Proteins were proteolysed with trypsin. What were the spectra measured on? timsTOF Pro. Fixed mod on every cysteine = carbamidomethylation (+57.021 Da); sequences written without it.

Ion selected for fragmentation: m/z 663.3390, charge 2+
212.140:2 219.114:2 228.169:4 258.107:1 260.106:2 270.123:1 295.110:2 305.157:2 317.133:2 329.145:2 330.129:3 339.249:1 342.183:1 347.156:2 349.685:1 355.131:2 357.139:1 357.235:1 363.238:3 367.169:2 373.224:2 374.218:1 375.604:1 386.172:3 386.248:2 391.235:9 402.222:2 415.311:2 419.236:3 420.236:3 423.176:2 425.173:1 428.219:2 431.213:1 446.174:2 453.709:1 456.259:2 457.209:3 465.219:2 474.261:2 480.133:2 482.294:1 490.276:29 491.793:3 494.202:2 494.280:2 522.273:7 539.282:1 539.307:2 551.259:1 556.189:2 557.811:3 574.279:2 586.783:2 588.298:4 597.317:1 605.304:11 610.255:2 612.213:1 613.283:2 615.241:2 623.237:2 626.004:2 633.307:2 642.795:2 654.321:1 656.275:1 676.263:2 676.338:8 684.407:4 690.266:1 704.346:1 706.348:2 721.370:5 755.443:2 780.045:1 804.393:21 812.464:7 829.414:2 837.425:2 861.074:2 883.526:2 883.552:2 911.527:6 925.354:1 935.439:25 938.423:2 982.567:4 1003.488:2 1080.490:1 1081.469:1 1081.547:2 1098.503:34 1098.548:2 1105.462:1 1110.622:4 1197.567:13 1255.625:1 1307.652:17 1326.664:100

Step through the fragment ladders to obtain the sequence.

A neutral mass of 1324.663 Da follows from the precursor at m/z 663.3390 with charge 2+.

y series (read from the C-terminus; start 19.018, water plus a proton):
y ion 419.236: +400.218 = residues left unassigned
y ion 490.276: +71.040 = A
y ion 605.304: +115.028 = D
y ion 676.338: +71.034 = A
y ion 804.393: +128.055 = Q
y ion 935.439: +131.046 = M
y ion 1098.503: +163.064 = Y
y ion 1197.567: +99.064 = V
Between the last y ion and the whole peptide (MH+): 128.10 = K

Reading from the N-terminal end, the b series starts at a proton (1.007):
b2 228.169: +227.162 = a gap, perhaps K + V
b3 391.235: +163.066 = Y
b4 522.273: +131.038 = M
b6 721.370: +199.097 = a gap, perhaps A + Q

What the steps support is KVYMQADA<gap 400.218>; they leave the rest open.

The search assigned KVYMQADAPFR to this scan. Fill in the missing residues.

PFR weighs 400.222, for the gap of 400.218.
Whole peptide: calculated 1324.660 Da, measured 1324.663.

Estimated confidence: secure
Annotation: 419.236 -> y3 +PFR, 490.276 -> y4 +A, 605.304 -> y5 +D, 676.338 -> y6 +A, 804.393 -> y7 +Q, 935.439 -> y8 +M, 1098.503 -> y9 +Y, 1197.567 -> y10 +V, 228.169 -> b2 +KV, 391.235 -> b3 +Y, 522.273 -> b4 +M, 721.370 -> b6 +QA, 305.157 -> y2-NH3, 1080.490 -> y9-H2O, 1081.469 -> y9-NH3, 373.224 -> b3-H2O, 633.307 -> b5-NH3, 704.346 -> b6-NH3, 363.238 -> a3, 494.280 -> a4, 654.321 -> parent-H2O^2+, 258.107 -> internal ADA, 260.106 -> internal MQ, 295.110 -> internal YM